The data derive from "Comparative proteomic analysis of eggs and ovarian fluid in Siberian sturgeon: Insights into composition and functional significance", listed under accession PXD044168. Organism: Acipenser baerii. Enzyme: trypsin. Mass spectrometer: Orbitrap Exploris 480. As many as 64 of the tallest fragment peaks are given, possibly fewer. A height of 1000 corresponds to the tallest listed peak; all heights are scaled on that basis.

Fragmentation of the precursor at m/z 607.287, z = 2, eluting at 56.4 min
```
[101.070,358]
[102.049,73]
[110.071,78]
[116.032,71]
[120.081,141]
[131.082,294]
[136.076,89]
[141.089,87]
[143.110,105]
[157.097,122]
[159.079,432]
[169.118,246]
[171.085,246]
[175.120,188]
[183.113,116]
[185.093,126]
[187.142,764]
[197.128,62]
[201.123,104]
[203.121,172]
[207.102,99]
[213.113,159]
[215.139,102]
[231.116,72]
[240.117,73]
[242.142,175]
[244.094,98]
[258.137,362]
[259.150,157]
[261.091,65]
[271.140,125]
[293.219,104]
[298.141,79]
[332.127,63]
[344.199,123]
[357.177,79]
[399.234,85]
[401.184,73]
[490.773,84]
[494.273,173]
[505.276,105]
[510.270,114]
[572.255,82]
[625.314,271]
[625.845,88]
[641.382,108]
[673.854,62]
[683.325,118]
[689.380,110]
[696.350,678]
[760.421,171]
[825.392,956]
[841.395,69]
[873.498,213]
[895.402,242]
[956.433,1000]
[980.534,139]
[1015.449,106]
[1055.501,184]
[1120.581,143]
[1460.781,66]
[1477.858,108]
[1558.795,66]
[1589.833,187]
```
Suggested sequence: SAVMEAMTAFR
ID confidence: 0.99
Modified residues: none
Chemical formula: C51H84N14O16S2
Monoisotopic mass: 1212.5631 Da
Intensity explained: 38%
Bonds covered: 7 of 10
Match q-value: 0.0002
Neutral mass: 1212.559 Da
Explained peaks:
120.081,imm(F)
131.082,a2
159.079,b2
175.120,y1
332.127,int(MEA)
494.273,y4
625.314,y5
696.350,y6
825.392,y7
956.433,y8
1055.501,y9